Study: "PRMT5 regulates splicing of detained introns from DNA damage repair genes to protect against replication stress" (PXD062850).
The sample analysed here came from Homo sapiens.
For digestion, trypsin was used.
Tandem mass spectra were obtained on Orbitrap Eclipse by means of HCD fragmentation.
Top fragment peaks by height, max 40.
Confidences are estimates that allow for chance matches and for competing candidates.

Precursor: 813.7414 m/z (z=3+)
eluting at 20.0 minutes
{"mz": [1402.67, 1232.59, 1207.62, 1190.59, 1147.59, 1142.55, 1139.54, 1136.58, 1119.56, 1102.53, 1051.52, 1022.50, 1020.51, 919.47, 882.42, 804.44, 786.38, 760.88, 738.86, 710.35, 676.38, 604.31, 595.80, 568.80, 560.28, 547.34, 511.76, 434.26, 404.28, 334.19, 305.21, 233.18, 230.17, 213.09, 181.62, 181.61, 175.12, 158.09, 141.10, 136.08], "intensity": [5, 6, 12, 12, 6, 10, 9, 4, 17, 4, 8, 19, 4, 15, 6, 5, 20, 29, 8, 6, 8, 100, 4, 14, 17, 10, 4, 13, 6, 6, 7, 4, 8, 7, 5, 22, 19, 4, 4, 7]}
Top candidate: (+304.21)-ELEQDTPDAPPRPTSYYR (prob. 99%)
Modifications: a TMTpro tag on the N-terminus; Elemental formula: C101[13C]7H164N26[15N]2O36; Theoretical neutral mass: 2438.2039 Da; Precursor mass error: -0.6 ppm; Intensity explained: 81%; Bonds covered: 11 of 17; Taxon: Homo sapiens; Neutral mass: 2438.202 Da; Stretches of unproven order: P7-D8, P10-R12, P13-Y16
Matched peaks:
ion	m/z
immonium Y	136.08
y1-17	158.09
y1	175.12
int(PD)	213.09
tag ion	305.21
b1	434.26
y8-17^2	511.76
b2	547.34
y9-17^2	560.28
y9^2	568.80
y10-17^2	595.80
y10^2	604.31
b3	676.38
y12^2	710.35
y13^2	760.88
y6	786.38
b4	804.44
y15^2	882.42
b5	919.47
b6	1020.51
y8-17	1022.50
b16^2	1051.52
y9-17	1119.56
y9	1136.58
y10-17	1190.59
y10	1207.62
b8	1232.59
y12-17	1402.67